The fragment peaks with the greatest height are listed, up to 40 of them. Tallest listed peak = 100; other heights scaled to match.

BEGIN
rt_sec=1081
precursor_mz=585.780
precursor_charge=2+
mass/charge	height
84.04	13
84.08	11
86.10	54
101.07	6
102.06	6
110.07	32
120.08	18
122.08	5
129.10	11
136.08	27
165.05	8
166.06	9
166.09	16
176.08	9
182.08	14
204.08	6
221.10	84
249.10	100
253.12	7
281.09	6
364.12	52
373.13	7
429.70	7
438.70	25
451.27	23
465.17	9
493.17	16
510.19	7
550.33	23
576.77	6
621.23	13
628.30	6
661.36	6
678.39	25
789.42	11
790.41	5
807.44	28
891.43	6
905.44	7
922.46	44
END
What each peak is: 84.04 a1, 86.10 imm(L/I), 101.07 imm(Q), 102.06 imm(E), 110.07 imm(H), 136.08 imm(Y), 182.08 y1, 221.10 a2, 249.10 b2, 364.12 b3, 373.13 internal-DEQ, 429.70 b7-18^2, 438.70 b7^2, 451.27 y3, 465.17 a4, 493.17 b4, 510.19 internal-HDEQ, 550.33 y4, 576.77 precursor-18^2, 621.23 b5, 661.36 y5-17, 678.39 y5, 789.42 y6-18, 790.41 y6-17, 807.44 y6, 905.44 y7-17, 922.46 y7
Ranked matches:
1. [Gln->pyro-Glu]-QHDEQVRLY - high
Matched intensity: 85% | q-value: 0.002 | Protein: Lamin-B2 (LMNB2, Q03252) | Position in protein: 266-274 | Protein's organism: Homo sapiens | Order not shown by the fragments: Q1-H2

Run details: The specimen is from Homo sapiens. The peptides were analyzed without enzymatic digestion. The spectra were recorded on Q Exactive HF.